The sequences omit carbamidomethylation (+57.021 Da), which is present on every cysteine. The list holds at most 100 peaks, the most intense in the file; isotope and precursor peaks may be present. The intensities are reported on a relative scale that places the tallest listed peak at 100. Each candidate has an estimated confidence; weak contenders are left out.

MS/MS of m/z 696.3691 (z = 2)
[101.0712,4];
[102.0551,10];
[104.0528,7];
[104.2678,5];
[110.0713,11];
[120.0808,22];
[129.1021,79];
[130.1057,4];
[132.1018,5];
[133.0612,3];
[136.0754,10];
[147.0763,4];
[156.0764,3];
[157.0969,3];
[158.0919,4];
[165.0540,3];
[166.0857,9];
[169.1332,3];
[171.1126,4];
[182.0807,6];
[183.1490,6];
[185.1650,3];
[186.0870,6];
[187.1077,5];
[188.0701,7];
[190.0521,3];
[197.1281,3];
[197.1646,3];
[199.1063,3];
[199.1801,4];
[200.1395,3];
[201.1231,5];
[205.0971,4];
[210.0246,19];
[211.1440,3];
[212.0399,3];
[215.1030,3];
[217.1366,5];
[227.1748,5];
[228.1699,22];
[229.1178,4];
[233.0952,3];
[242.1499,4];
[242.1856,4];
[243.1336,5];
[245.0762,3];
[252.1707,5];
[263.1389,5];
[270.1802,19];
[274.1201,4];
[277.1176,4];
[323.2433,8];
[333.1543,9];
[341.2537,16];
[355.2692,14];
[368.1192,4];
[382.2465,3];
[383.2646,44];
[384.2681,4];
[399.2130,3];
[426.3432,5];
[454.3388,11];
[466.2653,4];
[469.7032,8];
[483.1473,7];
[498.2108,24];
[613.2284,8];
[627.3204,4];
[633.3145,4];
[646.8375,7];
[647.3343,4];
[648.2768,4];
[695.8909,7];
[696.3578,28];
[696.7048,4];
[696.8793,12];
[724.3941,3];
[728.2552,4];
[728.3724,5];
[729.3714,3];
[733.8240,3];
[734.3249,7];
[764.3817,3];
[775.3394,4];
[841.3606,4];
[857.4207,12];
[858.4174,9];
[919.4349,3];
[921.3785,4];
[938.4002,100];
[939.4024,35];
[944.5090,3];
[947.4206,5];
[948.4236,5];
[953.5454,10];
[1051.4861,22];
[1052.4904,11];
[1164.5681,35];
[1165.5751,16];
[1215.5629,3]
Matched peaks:
m/z 182.0807: y1
m/z 498.2108: y3
m/z 938.4002: y7
m/z 469.7032: y7++
m/z 1051.4861: y8
m/z 1164.5681: y9
m/z 646.8375: y10++
m/z 228.1699: b2
m/z 341.2537: b3
m/z 454.3388: b4
m/z 921.3785: y7-NH3
m/z 211.1440: b2-NH3
m/z 323.2433: b3-H2O
m/z 426.3432: a4
m/z 355.2692: internal KLL
m/z 136.0754: immonium Y
m/z 647.3343: y10++ iso1
m/z 939.4024: y7 iso1
m/z 1052.4904: y8 iso1
m/z 1165.5751: y9 iso1
Top candidate: VKLLPLN(deam)DCRY, 98%
Modified residues: deamidation on N7; Monoisotopic mass: 1390.7279 Da; Cleavages seen: 6 of 10; Protein: Cofilin-2 (CFL2, Q9Y281); Position in protein: 72-82; Order not shown by the fragments: P5-D8, C9-R10

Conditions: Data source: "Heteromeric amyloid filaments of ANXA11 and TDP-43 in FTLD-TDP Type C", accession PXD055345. The biological source of the sample is Homo sapiens. Recorded for this sample: material: prefrontal cortex, sarkosyl-insoluble filament extract; clinical group: FTLD-TDP type C; extract: sarkosyl-insoluble, chymotrypsin digest; fraction: 1. The digestion used chymotrypsin. The measurements used Q Exactive Plus as the mass spectrometer and HCD for fragmentation.